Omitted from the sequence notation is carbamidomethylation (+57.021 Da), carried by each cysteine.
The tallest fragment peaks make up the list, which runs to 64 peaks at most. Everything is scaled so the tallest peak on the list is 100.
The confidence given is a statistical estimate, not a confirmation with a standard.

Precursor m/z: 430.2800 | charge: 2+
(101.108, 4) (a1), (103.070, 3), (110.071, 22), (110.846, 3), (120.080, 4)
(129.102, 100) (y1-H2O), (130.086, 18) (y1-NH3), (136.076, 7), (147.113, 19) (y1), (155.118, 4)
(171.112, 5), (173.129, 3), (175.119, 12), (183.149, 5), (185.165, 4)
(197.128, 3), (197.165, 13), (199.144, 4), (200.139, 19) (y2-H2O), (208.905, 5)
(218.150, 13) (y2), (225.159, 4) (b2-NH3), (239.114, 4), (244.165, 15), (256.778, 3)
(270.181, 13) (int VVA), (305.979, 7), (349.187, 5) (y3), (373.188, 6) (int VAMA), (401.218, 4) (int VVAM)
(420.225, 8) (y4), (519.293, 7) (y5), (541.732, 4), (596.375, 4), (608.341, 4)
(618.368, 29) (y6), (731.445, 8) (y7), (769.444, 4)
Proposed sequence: KIVVAMAK, confident, 99%
PTMs: none; Calculated mass: 858.5361 Da; Error: +10.9 ppm; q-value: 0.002; From protein: Enoyl-CoA hydratase, mitochondrial (ECHS1, P30084); Protein positions: 234-241; Protein's organism: Homo sapiens; Residues whose order the peaks leave open: none

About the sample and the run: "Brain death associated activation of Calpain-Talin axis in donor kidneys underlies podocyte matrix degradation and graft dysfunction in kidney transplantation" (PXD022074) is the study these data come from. The specimen is from Homo sapiens. Sample details: run type: fraction series; material: kidney cortex biopsy, pooled; fraction: gel slice 19. Digested with trypsin. The spectra were recorded on Q Exactive HF.